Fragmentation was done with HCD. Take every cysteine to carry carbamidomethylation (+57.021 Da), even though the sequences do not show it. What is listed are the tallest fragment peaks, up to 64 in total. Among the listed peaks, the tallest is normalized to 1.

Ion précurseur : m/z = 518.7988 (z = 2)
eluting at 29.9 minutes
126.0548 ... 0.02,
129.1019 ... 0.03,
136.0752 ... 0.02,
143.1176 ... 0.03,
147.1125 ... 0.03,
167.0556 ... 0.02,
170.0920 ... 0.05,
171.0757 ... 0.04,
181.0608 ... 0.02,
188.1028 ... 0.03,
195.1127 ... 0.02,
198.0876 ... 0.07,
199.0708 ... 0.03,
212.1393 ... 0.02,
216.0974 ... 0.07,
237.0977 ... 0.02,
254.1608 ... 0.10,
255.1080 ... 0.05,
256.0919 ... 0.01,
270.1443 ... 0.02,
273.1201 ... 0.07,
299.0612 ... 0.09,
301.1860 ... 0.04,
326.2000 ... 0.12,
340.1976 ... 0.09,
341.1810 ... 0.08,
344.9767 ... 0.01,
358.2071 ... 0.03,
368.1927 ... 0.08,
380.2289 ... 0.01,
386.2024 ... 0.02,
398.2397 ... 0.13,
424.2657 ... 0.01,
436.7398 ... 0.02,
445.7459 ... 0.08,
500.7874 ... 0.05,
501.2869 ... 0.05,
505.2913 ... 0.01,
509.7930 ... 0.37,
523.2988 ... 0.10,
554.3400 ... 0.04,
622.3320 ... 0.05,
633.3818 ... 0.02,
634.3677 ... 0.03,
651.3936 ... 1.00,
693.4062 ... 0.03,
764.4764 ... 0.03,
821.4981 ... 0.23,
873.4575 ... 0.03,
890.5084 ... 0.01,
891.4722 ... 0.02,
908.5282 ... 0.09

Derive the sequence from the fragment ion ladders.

The precursor ion (m/z 518.7988, charge 2+) has a neutral mass of 1035.583 Da.

Stepping through the y ions from the C-terminus, beginning from water plus a proton (19.018):
y1 147.1125: +128.0947 = K
y3 301.1860: +154.0735 = tentatively G + P, order unknown
y4 398.2397: +97.0537 = P
y5 554.3400: +156.1003 = R
y6 651.3936: +97.0536 = P
y7 764.4764: +113.0828 = L/I
y8 821.4981: +57.0217 = G
y9 908.5282: +87.0301 = S
What is left from the last y ion to MH+: 128.06 = Q

b series, N-terminal residue first, counted from a proton (1.007):
b2 216.0974: +215.0901 = tentatively N + T, or Q + S, order unknown
b3 273.1201: +57.0227 = G
b4 386.2024: +113.0823 = L/I

The steps fix QSGLPRP[154.0735]K, where a mass stands for residues that they leave open. L = Leu or Ile.

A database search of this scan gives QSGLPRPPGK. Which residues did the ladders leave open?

- PG: calculated 154.074, observed 154.0735
Calculated mass 1035.583 Da; observed 1035.583 Da.

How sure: 0.99
Peak identities:
- 147.1125: y1
- 301.1860: y3
- 398.2397: y4
- 554.3400: y5
- 651.3936: y6
- 326.2000: y6²⁺
- 764.4764: y7
- 821.4981: y8
- 908.5282: y9
- 216.0974: b2
- 273.1201: b3
- 386.2024: b4
- 445.7459: b9²⁺
- 129.1019: y1-H2O
- 380.2289: y4-H2O
- 634.3677: y6-NH3
- 198.0876: b2-H2O
- 199.0708: b2-NH3
- 255.1080: b3-H2O
- 256.0919: b3-NH3
- 368.1927: b4-H2O
- 622.3320: b6-NH3
- 873.4575: b9-NH3
- 436.7398: b9-H2O²⁺
- 188.1028: a2
- 358.2071: a4
- 509.7930: precursor-H2O²⁺
- 195.1127: int PP
- 254.1608: int PR
- 424.2657: int GLPR
- 505.2913: int PRPPG